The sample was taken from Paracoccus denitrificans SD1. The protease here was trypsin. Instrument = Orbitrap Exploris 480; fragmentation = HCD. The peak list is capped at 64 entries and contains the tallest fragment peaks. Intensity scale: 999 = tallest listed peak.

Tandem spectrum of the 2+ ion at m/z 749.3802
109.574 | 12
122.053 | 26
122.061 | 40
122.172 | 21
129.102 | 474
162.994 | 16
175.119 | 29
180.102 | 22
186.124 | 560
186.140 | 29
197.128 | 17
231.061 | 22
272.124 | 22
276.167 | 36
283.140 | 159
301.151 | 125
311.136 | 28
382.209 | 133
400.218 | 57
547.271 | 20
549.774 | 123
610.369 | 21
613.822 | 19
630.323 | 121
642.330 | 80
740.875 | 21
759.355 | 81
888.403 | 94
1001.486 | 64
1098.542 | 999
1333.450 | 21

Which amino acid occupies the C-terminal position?
R = arginine.

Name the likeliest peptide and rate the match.
VDGKPLEEPQETR (confidence 99%)

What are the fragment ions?
y(1) 175.12, y(2) 276.17, y(5) 630.32, y(6) 759.36, y(7) 888.40, y(8) 1001.49, y(9) 1098.54, y(9)^2 549.77, y(10)^2 613.82, y(11)^2 642.33, b(3) 272.12, b(4) 400.22, b(10)^2 547.27, b(4)-H2O 382.21, precursor-NH3^2 740.88, int. GK 186.12, int. DGK 301.15

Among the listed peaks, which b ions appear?
b3, b4 and b10.

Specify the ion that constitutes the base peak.
The peak at m/z 1098.542 is y(9): the last 9 residues (PLEEPQETR), charge 1+.